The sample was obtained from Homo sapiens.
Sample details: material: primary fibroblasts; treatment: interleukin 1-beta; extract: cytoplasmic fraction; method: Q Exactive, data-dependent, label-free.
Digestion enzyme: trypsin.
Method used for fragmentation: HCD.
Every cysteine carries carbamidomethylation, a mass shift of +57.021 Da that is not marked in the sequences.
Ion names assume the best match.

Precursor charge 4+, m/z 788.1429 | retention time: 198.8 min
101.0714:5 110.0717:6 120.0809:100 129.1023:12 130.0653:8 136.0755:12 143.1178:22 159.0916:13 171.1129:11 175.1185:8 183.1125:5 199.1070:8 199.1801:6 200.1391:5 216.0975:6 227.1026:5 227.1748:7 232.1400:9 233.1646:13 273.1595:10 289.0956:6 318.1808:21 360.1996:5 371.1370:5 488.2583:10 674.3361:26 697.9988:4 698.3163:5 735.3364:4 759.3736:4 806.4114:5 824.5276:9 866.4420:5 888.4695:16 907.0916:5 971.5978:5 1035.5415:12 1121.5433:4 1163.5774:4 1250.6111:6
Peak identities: 101.0714 (immonium Q), 120.0809 (immonium F), 143.1178 (a2+), 159.0916 (immonium W), 171.1129 (b2+), 175.1185 (y1+), 199.1070 (internal PE-CO), 216.0975 (internal SQ), 227.1026 (internal PE), 232.1400 (y2+), 318.1808 (b3+), 360.1996 (y3+), 488.2583 (y4+), 674.3361 (y5+), 888.4695 (y7+), 907.0916 (y22+++), 1035.5415 (y8+), 1163.5774 (y9+), 1250.6111 (y10+)
Best candidate: GLFLPEDENLREKGDWSQFTLWQQGR
Confidence in the match: 0.90
Other contenders: none found
Formula: C142H209N39O43
Theoretical neutral mass: 3148.5366 Da
Precursor error: +1.9 ppm
Matched intensity: 67%
Bond coverage: 12 of 25
From protein: Aspartyl/asparaginyl beta-hydroxylase (ASPH, Q12797)
Residues: 610-635
Protein's organism: Homo sapiens
Neutral mass: 3148.542 Da
Order not fixed by the main ion series: G1-L2, P5-W16, T20-L21